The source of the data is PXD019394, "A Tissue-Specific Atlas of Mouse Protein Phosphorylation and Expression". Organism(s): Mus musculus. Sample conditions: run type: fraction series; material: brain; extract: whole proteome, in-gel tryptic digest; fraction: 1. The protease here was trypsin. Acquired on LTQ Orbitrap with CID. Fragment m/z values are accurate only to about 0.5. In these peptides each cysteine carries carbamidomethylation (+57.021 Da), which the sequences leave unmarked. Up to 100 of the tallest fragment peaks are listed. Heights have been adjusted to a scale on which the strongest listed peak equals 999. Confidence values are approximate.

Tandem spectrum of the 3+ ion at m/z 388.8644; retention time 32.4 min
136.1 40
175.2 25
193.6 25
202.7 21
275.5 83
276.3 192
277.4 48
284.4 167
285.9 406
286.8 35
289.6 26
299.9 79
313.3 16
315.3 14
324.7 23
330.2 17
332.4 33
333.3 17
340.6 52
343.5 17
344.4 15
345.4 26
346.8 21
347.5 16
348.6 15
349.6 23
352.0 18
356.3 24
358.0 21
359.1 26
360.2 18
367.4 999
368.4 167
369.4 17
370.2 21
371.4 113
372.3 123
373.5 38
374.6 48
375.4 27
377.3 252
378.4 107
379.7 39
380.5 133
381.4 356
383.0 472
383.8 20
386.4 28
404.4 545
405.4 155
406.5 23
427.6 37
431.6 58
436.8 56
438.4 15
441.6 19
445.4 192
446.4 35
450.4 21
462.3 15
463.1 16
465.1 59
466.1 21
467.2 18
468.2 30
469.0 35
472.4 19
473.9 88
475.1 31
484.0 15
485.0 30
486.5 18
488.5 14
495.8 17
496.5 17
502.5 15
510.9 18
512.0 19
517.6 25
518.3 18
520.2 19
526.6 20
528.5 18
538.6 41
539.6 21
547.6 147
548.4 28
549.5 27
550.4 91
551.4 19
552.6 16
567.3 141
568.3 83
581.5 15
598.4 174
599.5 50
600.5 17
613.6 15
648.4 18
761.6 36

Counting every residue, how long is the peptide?
It has 9 residues.

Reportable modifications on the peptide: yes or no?
No, nothing to report.

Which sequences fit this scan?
{"AFHEIYQTR": "99%"}

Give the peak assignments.
imm. Y 136.1 | y1 175.2 | y4-18(2+) 275.5 | y2 276.3 | y4(2+) 284.4 | b3 356.3 | b6-18(2+) 372.3 | b6(2+) 381.4 | prec-18(3+) 383.0 | y3 404.4 | b7(2+) 445.4 | y7(2+) 473.9 | y8(2+) 547.6 | y4-17 550.4 | y4-17 isotope 551.4 | y4 567.3 | b5 598.4 | b5 isotope 599.5

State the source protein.
Nesprin-1 (Syne1, Q6ZWR6), residues 462 to 470.

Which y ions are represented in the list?
y1, y2, y3, y4, y7 and y8.

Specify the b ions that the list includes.
b3, b5, b6 and b7.

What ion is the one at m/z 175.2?
m/z 175.2 represents y1, namely the last residue (R), charge 1+.